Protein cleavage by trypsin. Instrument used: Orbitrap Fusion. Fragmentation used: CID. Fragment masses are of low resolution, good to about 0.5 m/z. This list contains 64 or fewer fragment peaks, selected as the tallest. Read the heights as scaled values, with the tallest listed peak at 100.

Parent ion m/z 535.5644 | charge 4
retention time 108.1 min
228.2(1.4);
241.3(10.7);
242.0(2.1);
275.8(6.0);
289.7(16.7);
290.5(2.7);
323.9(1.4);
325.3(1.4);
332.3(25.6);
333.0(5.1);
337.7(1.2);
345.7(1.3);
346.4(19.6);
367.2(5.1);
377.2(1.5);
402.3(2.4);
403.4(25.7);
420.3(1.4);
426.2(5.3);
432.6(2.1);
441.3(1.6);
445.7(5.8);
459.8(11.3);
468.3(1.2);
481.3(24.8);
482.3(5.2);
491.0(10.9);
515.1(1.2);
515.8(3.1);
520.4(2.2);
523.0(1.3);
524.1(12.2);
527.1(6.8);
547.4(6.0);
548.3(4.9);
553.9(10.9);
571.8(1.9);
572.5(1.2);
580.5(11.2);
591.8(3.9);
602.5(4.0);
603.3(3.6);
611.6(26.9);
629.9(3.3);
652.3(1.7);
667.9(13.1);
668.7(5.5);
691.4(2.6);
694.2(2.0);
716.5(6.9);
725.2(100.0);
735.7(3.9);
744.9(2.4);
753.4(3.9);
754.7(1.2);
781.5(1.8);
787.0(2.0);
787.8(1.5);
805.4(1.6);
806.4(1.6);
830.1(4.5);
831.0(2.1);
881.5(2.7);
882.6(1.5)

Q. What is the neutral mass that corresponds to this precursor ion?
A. By the relation M = (m/z − 1.00728) × 4, M is 2138.228 Da.

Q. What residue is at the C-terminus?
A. Arginine, symbol R.

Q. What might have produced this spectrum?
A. [TMT6plex]-HNPLNIQIVQTILHNR (prob. 99%)

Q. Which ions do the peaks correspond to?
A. y3 (426.2) | y6 (753.4) | y7 (881.5) | y8 2+ (491.0) | y9 2+ (547.4) | y10 2+ (611.6) | y11 2+ (667.9) | y12 2+ (725.2) | y14 2+ (830.1) | y14 3+ (553.9) | b1 (367.2) | b2 (481.3) | b2 2+ (241.3) | b3 2+ (289.7) | b4 (691.4) | b4 2+ (346.4) | b5 2+ (403.4) | b6 2+ (459.8) | b7 2+ (524.1) | b8 2+ (580.5) | b9 2+ (629.9) | b2 isotope (482.3) | y7 isotope (882.6)